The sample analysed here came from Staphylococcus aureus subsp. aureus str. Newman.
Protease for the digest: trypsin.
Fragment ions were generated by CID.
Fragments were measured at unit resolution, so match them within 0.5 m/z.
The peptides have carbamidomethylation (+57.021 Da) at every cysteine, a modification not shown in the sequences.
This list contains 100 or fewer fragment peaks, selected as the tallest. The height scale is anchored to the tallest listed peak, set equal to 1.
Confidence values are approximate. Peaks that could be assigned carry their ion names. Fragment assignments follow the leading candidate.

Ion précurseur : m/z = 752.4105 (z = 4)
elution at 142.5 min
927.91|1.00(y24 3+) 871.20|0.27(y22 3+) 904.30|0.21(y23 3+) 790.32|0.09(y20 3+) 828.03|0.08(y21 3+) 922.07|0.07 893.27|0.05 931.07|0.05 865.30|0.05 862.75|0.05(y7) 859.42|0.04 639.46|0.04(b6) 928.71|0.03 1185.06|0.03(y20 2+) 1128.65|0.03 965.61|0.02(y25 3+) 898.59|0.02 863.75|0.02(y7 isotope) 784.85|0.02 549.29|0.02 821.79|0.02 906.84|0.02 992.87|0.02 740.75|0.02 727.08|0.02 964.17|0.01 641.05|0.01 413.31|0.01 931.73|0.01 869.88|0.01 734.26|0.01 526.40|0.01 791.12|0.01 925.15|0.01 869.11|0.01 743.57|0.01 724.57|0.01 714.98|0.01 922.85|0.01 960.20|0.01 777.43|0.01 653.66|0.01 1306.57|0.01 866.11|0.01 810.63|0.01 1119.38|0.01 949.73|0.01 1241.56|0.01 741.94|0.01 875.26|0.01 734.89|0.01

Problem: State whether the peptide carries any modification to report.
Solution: No modifications to list.

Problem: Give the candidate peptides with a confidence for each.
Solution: {"LIAVEILNTDLEEAHKNQILAEFLNR": "99%"}